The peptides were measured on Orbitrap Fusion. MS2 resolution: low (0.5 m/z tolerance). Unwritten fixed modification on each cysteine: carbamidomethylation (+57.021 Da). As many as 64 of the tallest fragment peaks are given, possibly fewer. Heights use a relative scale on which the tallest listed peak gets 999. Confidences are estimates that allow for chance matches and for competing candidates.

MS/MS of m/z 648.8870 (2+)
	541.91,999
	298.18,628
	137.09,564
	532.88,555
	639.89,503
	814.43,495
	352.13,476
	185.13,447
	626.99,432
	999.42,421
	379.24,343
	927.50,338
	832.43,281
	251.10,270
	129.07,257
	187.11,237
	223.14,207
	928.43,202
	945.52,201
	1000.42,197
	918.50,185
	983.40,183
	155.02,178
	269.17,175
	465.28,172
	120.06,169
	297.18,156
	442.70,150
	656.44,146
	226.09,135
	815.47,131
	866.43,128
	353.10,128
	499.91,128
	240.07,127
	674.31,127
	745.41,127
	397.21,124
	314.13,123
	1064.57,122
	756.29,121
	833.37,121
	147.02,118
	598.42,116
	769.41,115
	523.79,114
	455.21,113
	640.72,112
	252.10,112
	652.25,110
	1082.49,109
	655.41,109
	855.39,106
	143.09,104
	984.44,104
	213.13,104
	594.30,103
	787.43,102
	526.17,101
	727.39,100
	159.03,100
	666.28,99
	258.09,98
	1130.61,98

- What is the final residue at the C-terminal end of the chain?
  Arginine, written R.

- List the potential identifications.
  - TIHLSSIR[Label:13C(6)15N(4)]PPR[Label:13C(6)15N(4)] (confidence 99%)

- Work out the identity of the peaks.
    541.91 y9++
  532.88 y9-H2O++
  639.89 precursor-H2O++
  352.13 b3
  185.13 y1
  379.24 y3
  832.43 y7
  187.11 a2
  945.52 y8
  918.50 b8
  465.28 b4
  353.10 b3 isotope
  745.41 y6
  1064.57 y9-H2O
  833.37 y7 isotope
  598.42 y10++
  1082.49 y9
  727.39 y6-H2O

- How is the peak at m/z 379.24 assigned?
  The peak at m/z 379.24 is assigned to y3, which represents the last 3 residues (PPR), charge 1+.